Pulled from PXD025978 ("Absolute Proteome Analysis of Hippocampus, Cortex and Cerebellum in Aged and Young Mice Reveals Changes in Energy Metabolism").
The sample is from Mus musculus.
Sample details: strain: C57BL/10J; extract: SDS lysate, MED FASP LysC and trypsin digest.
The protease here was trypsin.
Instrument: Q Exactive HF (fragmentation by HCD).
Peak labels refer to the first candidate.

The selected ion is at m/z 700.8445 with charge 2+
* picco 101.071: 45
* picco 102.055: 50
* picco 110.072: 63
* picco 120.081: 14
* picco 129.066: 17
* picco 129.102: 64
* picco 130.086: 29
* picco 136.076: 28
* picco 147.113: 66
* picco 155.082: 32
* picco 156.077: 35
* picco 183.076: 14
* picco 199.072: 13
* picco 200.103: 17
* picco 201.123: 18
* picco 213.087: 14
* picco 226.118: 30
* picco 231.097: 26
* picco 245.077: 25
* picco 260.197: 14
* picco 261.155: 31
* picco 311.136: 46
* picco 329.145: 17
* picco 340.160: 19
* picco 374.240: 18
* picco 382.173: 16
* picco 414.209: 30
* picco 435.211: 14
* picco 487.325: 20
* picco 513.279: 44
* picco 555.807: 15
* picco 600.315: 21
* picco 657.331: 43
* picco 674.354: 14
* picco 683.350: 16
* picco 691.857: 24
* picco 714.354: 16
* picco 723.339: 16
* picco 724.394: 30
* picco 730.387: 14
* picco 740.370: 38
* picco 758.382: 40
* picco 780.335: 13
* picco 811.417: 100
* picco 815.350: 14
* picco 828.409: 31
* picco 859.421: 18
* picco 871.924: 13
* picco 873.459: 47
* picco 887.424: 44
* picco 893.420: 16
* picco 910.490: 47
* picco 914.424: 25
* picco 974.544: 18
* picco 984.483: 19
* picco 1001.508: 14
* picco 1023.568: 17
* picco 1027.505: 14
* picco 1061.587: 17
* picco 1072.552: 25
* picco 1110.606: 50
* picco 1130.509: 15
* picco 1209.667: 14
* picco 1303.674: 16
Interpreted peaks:
  147.113 y1 +K
  260.197 y2 +I
  873.459 y9
  1001.508 y10 +Q
  1072.552 y11 +A
  329.145 b3 +EAQ
  129.102 y1-H2O
  130.086 y1-NH3
  984.483 y10-NH3
  183.076 b2-H2O
  311.136 b3-H2O
  382.173 b4-H2O
  102.055 a1
  101.071 imm. Q
Sequence: EAQAQGDPVACAIK (highly likely, 90%)
PTMs: none | Elemental formula: C58H97N17O21S | Monoisotopic mass: 1399.6766 Da | Mass error: -1.5 ppm | Share of listed intensity explained: 27% | Bond coverage: 5 of 13 | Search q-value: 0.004 | Precursor neutral mass: 1399.674 Da